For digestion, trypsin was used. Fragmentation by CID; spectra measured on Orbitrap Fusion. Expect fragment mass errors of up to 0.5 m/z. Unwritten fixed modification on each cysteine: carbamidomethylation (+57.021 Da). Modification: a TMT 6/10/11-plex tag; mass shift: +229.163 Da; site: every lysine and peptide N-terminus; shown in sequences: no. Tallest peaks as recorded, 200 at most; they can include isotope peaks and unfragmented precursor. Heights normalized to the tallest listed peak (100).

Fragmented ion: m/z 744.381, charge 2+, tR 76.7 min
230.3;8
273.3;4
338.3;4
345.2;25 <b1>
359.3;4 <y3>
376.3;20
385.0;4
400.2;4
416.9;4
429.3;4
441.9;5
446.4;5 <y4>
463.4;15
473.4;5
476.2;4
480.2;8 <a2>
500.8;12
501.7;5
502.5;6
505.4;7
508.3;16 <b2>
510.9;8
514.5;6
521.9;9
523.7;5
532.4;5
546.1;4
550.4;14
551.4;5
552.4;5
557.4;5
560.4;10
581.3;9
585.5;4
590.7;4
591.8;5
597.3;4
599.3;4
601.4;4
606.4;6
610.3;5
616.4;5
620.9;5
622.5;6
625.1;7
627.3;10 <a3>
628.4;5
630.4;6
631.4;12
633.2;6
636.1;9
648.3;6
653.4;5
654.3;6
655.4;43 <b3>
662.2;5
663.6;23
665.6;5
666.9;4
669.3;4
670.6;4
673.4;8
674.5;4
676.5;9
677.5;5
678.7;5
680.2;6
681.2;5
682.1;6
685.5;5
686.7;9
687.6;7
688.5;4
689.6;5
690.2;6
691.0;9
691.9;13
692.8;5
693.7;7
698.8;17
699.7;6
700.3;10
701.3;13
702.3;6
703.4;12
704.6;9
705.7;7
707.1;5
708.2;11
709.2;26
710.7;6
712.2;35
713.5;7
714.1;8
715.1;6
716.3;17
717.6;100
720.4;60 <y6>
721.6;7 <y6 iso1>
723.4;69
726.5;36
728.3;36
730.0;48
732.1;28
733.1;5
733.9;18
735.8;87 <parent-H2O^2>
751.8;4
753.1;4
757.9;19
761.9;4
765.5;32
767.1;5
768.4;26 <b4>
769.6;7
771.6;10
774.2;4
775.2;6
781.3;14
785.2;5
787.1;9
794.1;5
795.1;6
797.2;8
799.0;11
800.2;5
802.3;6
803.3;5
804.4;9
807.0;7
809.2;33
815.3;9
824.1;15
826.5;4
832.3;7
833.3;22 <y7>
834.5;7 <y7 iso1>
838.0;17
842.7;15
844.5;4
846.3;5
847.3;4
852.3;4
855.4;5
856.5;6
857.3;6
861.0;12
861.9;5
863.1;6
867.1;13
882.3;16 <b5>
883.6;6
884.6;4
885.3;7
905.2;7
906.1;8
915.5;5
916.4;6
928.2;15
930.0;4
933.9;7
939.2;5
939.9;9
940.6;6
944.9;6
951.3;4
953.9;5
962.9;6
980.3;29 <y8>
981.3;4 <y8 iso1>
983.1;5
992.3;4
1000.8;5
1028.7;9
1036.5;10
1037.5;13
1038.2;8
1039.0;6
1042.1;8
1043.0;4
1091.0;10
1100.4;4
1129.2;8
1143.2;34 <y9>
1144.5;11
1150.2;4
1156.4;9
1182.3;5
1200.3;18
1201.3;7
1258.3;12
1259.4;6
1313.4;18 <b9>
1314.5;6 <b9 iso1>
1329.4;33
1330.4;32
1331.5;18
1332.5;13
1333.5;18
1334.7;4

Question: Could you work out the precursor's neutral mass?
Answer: M = (m/z − 1.00728) × 2 = 1486.747 Da.

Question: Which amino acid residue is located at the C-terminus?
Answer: Residue: arginine (R).

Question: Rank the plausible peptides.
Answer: DYFLNCSALR (confident)

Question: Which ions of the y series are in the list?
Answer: y3, y4, y6, y7, y8 and y9.

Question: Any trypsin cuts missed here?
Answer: No missed cleavages.

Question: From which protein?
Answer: Putative pre-mRNA-splicing factor ATP-dependent RNA helicase DHX32 (DHX32, Q7L7V1), residues 573 to 582.

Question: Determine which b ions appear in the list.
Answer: b1, b2, b3, b4, b5 and b9.